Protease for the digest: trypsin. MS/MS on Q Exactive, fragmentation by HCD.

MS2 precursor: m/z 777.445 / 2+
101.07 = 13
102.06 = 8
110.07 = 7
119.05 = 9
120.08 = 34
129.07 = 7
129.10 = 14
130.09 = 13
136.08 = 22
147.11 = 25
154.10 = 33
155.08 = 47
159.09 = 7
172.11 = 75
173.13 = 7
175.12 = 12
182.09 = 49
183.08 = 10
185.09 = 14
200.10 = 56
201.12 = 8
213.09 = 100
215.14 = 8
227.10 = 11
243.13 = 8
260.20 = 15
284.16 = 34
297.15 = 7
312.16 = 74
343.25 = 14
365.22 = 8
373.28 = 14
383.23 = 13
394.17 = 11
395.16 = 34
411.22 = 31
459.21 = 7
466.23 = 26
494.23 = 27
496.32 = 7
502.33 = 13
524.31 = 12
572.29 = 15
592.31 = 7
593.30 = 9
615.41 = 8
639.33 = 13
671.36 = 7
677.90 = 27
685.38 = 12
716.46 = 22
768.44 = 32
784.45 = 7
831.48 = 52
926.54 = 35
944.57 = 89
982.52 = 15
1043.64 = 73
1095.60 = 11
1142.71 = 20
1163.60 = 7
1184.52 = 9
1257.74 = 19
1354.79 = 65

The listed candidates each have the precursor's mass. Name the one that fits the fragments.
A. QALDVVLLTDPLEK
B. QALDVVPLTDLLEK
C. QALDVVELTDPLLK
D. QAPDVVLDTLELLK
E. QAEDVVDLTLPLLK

D fits best. Number of matched b and y ions: 4 for A, 6 for B, 6 for C, 15 for D and 6 for E.

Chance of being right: 0.99
Peak identities: a1 (101.07) | immonium E (102.06) | y1-H2O (129.10) | y1-NH3 (130.09) | y1 (147.11) | a2 (172.11) | b2-H2O (182.09) | b2-NH3 (183.08) | PD-CO internal (185.09) | b2 (200.10) | PD internal (213.09) | TL internal (215.14) | LE internal (243.13) | y2 (260.20) | b3 (297.15) | PDV internal (312.16) | y3 (373.28) | b4-H2O (394.17) | b4-NH3 (395.16) | PDVV internal (411.22) | DTLE internal (459.21) | b5-NH3 (494.23) | y4 (502.33) | PDVVL internal (524.31) | b6-H2O (592.31) | b6-NH3 (593.30) | y5 (615.41) | PDVVLD internal (639.33) | y12(2+) (677.90) | y6 (716.46) | precursor-H2O(2+) (768.44) | y7 (831.48) | y8 (944.57) | y9 (1043.64) | y10 (1142.71) | b11-H2O (1163.60) | y11 (1257.74) | y12 (1354.79)